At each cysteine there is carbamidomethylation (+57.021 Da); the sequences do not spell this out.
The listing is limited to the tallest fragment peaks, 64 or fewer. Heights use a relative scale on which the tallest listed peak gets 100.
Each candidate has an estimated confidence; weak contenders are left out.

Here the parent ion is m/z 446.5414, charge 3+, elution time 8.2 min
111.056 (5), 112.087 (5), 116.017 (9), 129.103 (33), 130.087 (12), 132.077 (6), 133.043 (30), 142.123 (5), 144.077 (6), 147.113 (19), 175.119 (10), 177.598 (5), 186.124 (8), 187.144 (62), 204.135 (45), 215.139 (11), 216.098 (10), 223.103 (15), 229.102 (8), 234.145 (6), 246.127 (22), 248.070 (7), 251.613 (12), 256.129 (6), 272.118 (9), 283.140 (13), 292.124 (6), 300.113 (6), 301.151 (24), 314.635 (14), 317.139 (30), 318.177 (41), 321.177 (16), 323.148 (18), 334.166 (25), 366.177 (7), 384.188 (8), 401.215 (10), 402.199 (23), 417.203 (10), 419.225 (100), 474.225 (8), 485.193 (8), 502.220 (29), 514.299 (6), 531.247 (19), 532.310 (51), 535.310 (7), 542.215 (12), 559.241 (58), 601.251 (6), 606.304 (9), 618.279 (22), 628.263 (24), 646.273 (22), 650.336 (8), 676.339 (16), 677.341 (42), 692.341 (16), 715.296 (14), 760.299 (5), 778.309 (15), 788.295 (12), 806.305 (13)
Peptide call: RCQGGSCITNGK [99%]
Modifications: only the fixed ones
Molecular formula: C50H88N20O19S2
Share of listed intensity explained: 74%
Backbone bonds with an ion: 10 of 11
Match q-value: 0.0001
Measured neutral mass: 1336.602 Da
Order taken from the database: R1-C2
Ions assigned:
ion	m/z
R-NH3 immonium	112.087
y1-H2O	129.103
y1-NH3	130.087
C(cam) immonium	133.043
y1	147.113
y2-H2O	186.124
int IT-CO	187.144
y2	204.135
int IT	215.139
int TN	216.098
b3++	223.103
int SC	248.070
b4++	251.613
b2-NH3	300.113
y3-NH3	301.151
b6-H2O++	314.635
b2	317.139
y3	318.177
y4-H2O	401.215
y4-NH3	402.199
a3	417.203
y4	419.225
a4	474.225
b4-NH3	485.193
b4	502.220
y5-H2O	514.299
a5	531.247
y5	532.310
b5-NH3	542.215
b5	559.241
a6	618.279
b6-H2O	628.263
b6	646.273
y6	692.341
a7	778.309
b7-H2O	788.295
b7	806.305

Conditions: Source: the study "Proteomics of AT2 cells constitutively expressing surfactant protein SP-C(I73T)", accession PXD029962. Source species: Mus musculus. The sample: strain: C57BL/6J; material: isolated lung alveolar type 2 cells; genotype: wild type (WT/CreERT). Digested with trypsin. These are HCD spectra acquired on Q Exactive HF.